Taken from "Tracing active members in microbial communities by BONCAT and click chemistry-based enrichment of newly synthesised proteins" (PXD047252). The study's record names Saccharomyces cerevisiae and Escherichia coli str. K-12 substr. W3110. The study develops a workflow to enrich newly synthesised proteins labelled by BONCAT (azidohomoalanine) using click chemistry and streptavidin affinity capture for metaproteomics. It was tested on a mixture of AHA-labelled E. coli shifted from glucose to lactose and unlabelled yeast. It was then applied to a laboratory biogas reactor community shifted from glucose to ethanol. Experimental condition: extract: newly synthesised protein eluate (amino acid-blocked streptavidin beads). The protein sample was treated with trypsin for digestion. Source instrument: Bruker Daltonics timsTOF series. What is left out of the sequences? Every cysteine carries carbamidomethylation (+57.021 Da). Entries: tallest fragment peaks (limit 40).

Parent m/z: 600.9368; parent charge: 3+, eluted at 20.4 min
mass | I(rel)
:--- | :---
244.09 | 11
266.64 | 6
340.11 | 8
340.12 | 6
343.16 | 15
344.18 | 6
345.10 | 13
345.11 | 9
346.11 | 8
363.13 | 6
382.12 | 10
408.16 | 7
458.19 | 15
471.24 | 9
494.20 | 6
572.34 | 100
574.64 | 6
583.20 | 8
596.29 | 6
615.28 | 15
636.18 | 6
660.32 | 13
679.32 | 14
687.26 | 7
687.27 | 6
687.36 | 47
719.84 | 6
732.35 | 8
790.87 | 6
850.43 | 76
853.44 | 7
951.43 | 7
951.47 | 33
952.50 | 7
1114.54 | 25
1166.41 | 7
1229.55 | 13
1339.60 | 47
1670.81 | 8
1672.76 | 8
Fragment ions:
y_5	572.34
y_6 +D	687.36
y_6++	344.18
y_7 +Y	850.43
y_8 +T	951.47
y_9 +Y	1114.54
y_10 +D	1229.55
y_10++	615.28
y_11++ +Q	679.32
b_3 +NDD	345.10
b_6 +VQD	687.26
y_11-H2O	1339.60
y_12-H2O++	719.84
int. QD	244.09
int. DVQ	343.16
int. DDVQ	458.19
Hits:
- NDDVQDYTYDPEKAK (high)
Molecular formula: C77H113N19O31 | Calculated monoisotopic mass: 1799.7850 Da | Precursor mass error: +2.0 ppm | Share of listed intensity explained: 71% | Cleavages seen: 8 of 14 | From protein: Dipeptide-binding protein (dppA, P23847) | Position in protein: 346-360 | Species: Escherichia coli | Precursor neutral mass: 1799.789 Da | Order taken from the database: N1-D3, P11-K15